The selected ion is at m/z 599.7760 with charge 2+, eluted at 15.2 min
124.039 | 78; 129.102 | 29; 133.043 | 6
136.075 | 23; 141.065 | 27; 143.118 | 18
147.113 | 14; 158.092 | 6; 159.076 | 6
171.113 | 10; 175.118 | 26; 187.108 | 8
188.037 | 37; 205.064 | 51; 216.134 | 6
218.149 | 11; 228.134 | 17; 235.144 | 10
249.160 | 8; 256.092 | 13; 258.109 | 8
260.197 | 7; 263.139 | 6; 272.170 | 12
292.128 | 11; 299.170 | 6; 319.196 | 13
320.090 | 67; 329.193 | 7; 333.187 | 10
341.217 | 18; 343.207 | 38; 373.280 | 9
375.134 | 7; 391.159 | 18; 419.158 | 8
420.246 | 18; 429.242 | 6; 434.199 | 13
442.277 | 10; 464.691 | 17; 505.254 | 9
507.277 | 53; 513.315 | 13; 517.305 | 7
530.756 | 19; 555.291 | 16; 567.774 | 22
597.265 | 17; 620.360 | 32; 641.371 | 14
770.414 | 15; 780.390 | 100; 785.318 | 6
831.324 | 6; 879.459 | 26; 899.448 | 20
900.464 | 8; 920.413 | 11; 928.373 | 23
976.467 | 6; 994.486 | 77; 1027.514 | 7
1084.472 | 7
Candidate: GM[+15.9949]DVC[+57.0215]ISTTAK (0.99)
Modifications: oxidation on M2 and carbamidomethylation on C5
Formula: C47H83N13O19S2
Monoisotopic mass: 1197.5370 Da
Error: +0.4 ppm
Intensity explained: 47%
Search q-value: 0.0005
Protein's organism: Arabidopsis thaliana
Measured neutral mass: 1197.537 Da
Order not fixed by the main ion series: G1-M2
Explained peaks: y7 at 780.390, y9 at 994.486, b3 at 320.090, y5 at 507.277, b2 at 205.064, y6 at 620.360, y1-H2O at 129.102, b2-CH4SO at 141.065, y8 at 879.459, prec-CH4SO²⁺ at 567.774, y4 at 420.246, y1 at 147.113, b3-CH4SO at 256.092, y3 at 319.196, y2 at 218.149, b4 at 419.158, internal DVC[+57.0215] at 375.134, y9-H2O at 976.467, immonium C(cam) at 133.043

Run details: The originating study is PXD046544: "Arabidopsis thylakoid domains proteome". The origin of the sample is Arabidopsis thaliana. Sample conditions: strain: Col-0; genotype: wild type; material: thylakoid grana fraction. Proteolysis: trypsin. Instrument and fragmentation method: Q Exactive, HCD.